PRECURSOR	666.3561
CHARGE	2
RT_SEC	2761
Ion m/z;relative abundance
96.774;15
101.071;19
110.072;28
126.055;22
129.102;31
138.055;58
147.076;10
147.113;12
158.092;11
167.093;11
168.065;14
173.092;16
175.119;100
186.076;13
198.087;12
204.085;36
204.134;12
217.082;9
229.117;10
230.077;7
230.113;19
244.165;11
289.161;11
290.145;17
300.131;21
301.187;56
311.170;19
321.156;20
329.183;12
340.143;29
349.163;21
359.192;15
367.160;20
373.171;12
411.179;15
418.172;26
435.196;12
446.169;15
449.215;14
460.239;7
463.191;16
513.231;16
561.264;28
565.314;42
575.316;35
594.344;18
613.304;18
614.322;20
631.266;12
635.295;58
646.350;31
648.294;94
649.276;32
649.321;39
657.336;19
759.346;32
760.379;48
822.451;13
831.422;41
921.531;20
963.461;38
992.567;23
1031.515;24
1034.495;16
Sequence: AMHAVIDRH[+57.0215]PK (confidence 0.25)
Neutral mass: 1330.698 Da
Peak labels:
110.07  H immonium
129.10  y1-H2O
147.11  y1
244.17  y2
340.14  b3
411.18  b4
565.31  y9++
594.34  y4
657.34  precursor-H2O++
822.45  y6
921.53  y7
992.57  y8

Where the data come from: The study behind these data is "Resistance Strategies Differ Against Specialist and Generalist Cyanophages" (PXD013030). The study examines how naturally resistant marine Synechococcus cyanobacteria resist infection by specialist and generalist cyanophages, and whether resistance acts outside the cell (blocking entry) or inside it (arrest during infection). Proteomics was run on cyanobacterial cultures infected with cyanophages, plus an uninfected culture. The sample: organism: Synechococcus; treatment: cyanophage infection. Proteolysis: trypsin. The spectra come from Q Exactive, and fragmentation was by HCD.